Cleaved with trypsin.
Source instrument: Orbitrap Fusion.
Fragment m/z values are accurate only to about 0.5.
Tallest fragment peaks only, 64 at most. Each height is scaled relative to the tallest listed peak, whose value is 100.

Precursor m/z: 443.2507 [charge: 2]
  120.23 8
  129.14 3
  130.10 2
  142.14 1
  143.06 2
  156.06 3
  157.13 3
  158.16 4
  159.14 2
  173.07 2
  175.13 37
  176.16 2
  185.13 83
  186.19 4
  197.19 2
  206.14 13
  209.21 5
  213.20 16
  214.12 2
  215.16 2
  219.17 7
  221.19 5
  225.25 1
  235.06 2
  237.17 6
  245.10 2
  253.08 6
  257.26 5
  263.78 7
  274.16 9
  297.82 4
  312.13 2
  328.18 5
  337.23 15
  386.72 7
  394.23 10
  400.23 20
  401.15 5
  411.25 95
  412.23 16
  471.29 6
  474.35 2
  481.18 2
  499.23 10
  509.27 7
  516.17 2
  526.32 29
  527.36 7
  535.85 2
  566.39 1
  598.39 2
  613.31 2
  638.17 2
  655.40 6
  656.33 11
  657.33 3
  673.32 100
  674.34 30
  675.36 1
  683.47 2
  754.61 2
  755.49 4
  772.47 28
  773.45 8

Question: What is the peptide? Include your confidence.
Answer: IVFDHVR
Chance of being right: 99%

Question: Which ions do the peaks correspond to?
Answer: 175.13: y1, 274.16: y2, 411.25: y3, 526.32: y4, 263.78: y4 2+, 673.32: y5, 337.23: y5 2+, 772.47: y6, 386.72: y6 2+, 213.20: b2, 158.16: y1-NH3, 257.26: y2-NH3, 394.23: y3-NH3, 509.27: y4-NH3, 655.40: y5-H2O, 656.33: y5-NH3, 755.49: y6-NH3, 185.13: a2, 120.23: Imm-F, 412.23: y3 13C, 527.36: y4 13C, 657.33: y5-NH3 13C, 674.34: y5 13C, 773.45: y6 13C

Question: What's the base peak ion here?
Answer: Peak at m/z 673.32, assigned y5: the last 5 residues (FDHVR), charge 1+.

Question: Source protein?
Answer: acyl-CoA oxidase (MSMEG_4474, A0R0Q9), residues 235 to 241.

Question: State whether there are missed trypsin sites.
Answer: None.